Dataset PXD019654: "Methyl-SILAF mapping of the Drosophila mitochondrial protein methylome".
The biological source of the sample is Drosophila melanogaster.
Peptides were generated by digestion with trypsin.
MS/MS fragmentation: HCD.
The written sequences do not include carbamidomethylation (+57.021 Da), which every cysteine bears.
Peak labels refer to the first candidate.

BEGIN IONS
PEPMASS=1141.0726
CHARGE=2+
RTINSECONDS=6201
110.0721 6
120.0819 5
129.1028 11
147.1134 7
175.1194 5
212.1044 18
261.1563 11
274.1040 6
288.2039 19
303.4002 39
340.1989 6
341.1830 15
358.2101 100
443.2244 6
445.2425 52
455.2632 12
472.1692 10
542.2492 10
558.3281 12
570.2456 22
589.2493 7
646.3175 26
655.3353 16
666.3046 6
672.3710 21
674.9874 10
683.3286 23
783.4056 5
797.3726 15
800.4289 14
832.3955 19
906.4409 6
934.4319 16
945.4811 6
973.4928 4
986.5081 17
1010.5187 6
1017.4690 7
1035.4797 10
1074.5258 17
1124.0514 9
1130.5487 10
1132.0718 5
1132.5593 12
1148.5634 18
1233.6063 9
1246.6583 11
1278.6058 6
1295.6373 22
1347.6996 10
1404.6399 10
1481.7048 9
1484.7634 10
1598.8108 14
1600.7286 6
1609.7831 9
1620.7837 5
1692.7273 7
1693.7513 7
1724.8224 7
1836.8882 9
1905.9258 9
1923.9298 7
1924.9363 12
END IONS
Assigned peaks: 147.1134 = y1, 261.1563 = y2, 358.2101 = y3, 445.2425 = y4, 558.3281 = y5, 672.3710 = y6, 800.4289 = y7, 986.5081 = y8, 1246.6583 = y10, 1347.6996 = y11, 1484.7634 = y12, 1598.8108 = y13, 1010.5187 = y18++, 570.2456 = b6, 683.3286 = b7, 797.3726 = b8, 934.4319 = b9, 1035.4797 = b10, 1148.5634 = b11, 1295.6373 = b12, 1481.7048 = b13, 1609.7831 = b14, 1836.8882 = b16, 1923.9298 = b17, 129.1028 = y1-H2O, 340.1989 = y3-H2O, 341.1830 = y3-NH3, 783.4056 = y7-NH3, 973.4928 = y17-NH3++, 666.3046 = b7-NH3, 1017.4690 = b10-H2O, 1130.5487 = b11-H2O, 1278.6058 = b12-NH3, 1905.9258 = b17-H2O, 542.2492 = a6, 655.3353 = a7, 906.4409 = a9, 1132.0718 = prec-H2O++, 1132.5593 = prec-NH3++, 212.1044 = PN internal, 443.2244 = QNLS internal, 110.0721 = imm(H), 120.0819 = imm(F), 1924.9363 = b17 M+1
Peptide candidates:
* FNGGGHINHTIFWQNLSPNK (prob. 99%)
PTMs: none
Monoisotopic mass: 2280.1188 Da
Intensity explained: 73%
Backbone bonds with an ion: 15 of 19
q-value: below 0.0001
Protein match: Superoxide dismutase [Mn], mitochondrial (Sod2, Q00637)
Species: Drosophila melanogaster
Observed mass: 2280.131 Da